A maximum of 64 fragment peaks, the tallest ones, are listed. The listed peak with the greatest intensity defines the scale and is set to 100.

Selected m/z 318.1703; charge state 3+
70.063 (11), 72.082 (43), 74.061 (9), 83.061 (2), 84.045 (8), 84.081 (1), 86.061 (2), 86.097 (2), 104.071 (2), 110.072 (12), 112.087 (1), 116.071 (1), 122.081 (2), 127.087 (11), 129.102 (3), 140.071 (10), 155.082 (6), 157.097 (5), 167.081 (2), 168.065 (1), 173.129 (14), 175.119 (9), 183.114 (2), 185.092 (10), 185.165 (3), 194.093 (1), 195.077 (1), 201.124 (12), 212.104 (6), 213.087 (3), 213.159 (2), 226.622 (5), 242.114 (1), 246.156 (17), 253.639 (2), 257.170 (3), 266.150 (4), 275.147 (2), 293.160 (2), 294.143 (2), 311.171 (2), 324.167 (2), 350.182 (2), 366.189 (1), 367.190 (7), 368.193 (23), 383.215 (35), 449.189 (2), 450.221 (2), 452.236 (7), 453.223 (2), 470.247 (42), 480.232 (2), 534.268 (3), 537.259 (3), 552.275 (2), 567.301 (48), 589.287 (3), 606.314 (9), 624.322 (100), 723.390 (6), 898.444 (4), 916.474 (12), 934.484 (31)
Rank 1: QTVGPSHAR
Confidence: confident, 99%
PTMs: none; Chemical formula: C39H65N15O13; Calculated monoisotopic mass: 951.4886 Da; Error: +0.5 ppm; Intensity explained: 78%; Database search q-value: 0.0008; Protein match: Ribonuclease 3 (DROSHA, Q9NRR4); Protein positions: 1288-1296; Taxon: Homo sapiens; Measured neutral mass: 951.489 Da
Peak labels: 72.08 [imm. V], 74.06 [imm. T], 84.05 [imm. Q-NH3], 110.07 [imm. H], 112.09 [imm. R-NH3], 127.09 [int. GP-CO], 129.10 [int. VG-CO], 155.08 [int. GP], 157.10 [int. VG], 167.08 [int. PS-H2O], 173.13 [int. TV-CO], 175.12 [y1], 183.11 [int. TV-H2O], 185.09 [int. PS], 201.12 [int. TV], 212.10 [b2-H2O], 213.09 [b2-NH3], 226.62 [y4-H2O++], 242.11 [int. GPS], 246.16 [y2], 275.15 [y5-H2O++], 311.17 [b3-H2O], 366.19 [y3-NH3], 368.19 [b4-H2O], 383.22 [y3], 452.24 [y4-H2O], 453.22 [y4-NH3], 470.25 [y4], 552.28 [b6-H2O], 567.30 [y5], 606.31 [y6-H2O], 624.32 [y6], 723.39 [y7]

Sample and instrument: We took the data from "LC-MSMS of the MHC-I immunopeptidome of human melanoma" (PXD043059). organism=Homo sapiens. Sample details: extract: MHC class I immunoprecipitated peptides. The peptides under study were measured in the absence of a protease digestion step. Measurements were performed with orbitrap as the instrument.